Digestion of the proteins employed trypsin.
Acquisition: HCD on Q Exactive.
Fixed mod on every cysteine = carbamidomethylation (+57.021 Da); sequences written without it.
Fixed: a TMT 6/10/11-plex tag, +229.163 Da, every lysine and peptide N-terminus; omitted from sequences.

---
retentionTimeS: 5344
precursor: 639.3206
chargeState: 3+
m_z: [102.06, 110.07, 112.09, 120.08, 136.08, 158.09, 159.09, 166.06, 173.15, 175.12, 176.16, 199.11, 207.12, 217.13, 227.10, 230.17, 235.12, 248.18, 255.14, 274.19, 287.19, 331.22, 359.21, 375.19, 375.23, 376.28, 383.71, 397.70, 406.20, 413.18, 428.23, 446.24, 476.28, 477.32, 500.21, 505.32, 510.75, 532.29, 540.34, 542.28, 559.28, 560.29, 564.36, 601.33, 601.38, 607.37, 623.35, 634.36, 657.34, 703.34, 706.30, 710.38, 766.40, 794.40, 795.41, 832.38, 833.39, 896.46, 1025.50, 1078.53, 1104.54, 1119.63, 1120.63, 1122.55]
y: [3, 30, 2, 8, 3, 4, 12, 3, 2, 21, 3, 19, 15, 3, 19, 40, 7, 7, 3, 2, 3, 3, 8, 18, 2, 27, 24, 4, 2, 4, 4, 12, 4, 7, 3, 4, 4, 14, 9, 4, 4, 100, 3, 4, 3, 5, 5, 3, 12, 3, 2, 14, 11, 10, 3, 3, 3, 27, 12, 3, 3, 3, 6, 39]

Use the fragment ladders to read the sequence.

The precursor's neutral mass is 1914.940 Da, given m/z 639.3206 and charge 3+.

From a start of water plus a proton (19.018), the y ions read from the C-terminal end:
y1 175.12: +156.10 = R
y2 274.19: +99.07 = V
y3 375.23: +101.04 = T
y4 476.28: +101.05 = T
y5 623.35: +147.07 = F
y6 710.38: +87.03 = S
y7 896.46: +186.08 = W
y8 1025.50: +129.04 = E
y9 1122.55: +97.05 = P
From the final y ion to the whole peptide (MH+): 793.40 = residues not identified by this step

Starting from a proton (1.007), the b series reads from the N-terminus:
b1 359.21: +358.20 = E with the terminal +229.16
b2 446.24: +87.03 = S
b3 560.29: +114.05 = N
b4 657.34: +97.05 = P
b5 794.40: +137.06 = H

The spectrum is assigned to ESNPHPEWSFTTVR, calculated mass 1914.943 Da.

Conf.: 0.99
Fragment ions:
  560.29 b3
  230.17 whole tag
  1122.55 y9
  110.07 immonium H
  896.46 y7
  175.12 y1
  199.11 PE-CO internal
  227.10 PE internal
  207.12 PH-CO internal
  710.38 y6
  532.29 a3
  657.34 b4
  446.24 b2
  1025.50 y8
  159.09 immonium W
  766.40 a5
  794.40 b5
  120.08 immonium F
  359.21 b1
  235.12 PH internal
  623.35 y5
  397.70 b5++
  413.18 PEW internal
  476.28 y4
  542.28 b3-H2O
  158.09 y1-NH3
  510.75 b7++
  428.23 b2-H2O
  331.22 a1
  102.06 immonium E
  500.21 PEWS internal
  1104.54 y9-H2O
  375.23 y3
  274.19 y2
  112.09 immonium R-NH3